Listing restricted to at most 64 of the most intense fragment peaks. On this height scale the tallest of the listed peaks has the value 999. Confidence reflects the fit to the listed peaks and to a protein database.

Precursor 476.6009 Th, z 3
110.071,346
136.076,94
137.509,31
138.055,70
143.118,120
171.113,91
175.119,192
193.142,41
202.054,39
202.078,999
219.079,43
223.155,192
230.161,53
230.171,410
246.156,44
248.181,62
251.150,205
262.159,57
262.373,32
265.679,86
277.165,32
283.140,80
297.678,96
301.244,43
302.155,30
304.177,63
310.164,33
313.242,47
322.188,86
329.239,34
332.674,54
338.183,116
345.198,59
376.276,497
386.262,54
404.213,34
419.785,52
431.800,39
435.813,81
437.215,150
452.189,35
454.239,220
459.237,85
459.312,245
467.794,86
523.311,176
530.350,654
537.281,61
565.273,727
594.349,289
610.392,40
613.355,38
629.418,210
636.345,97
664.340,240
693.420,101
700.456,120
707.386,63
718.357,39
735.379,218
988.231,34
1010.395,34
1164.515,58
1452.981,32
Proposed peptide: HIADQVAVAM[Oxidation]K[TMT6plex]
Confidence: 0.99
Modifications: oxidation on M10 and a TMT 6/10/11-plex tag on K11; Chemical formula: C59[13C]4H107N16[15N]O18S; Precursor error: +0.2 ppm; Share of listed intensity explained: 67%; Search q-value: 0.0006; Residues the ladder does not order: H1-I2
Interpreted peaks:
| m/z | ion |
|---|---|
| 565.27 | b5 |
| 530.35 | y3-CH4SO |
| 376.28 | y1 |
| 230.17 | tag ion |
| 110.07 | Imm-H |
| 594.35 | y3 |
| 459.31 | y2-CH4SO |
| 664.34 | b6 |
| 735.38 | b7 |
| 629.42 | y4-CH4SO |
| 251.15 | b2 |
| 223.16 | a2 |
| 523.31 | y2 |
| 437.22 | b4 |
| 143.12 | internal-VA-CO |
| 700.46 | y5-CH4SO |
| 693.42 | y4 |
| 636.35 | a6 |
| 297.68 | y3^2 |
| 171.11 | internal-VA |
| 265.68 | y3-CH4SO^2 |
| 322.19 | b3 |
| 283.14 | b5^2 |
| 304.18 | b3-H2O |
| 707.39 | a7 |
| 537.28 | a5 |
| 262.16 | y2^2 |
| 332.67 | b6^2 |
| 230.16 | y2-CH4SO^2 |
| 219.08 | internal-AM[Oxidation] |
| 718.36 | b7-NH3 |

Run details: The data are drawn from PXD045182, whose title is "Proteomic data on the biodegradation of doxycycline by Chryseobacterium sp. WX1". Sample: Chryseobacterium sp. P567. Sample conditions: strain: WX1; material: cells; time: 24 h; medium: doxycycline degradation medium. The protease here was trypsin. The peptide ions were fragmented by HCD; the mass spectrometer was Orbitrap Exploris 480.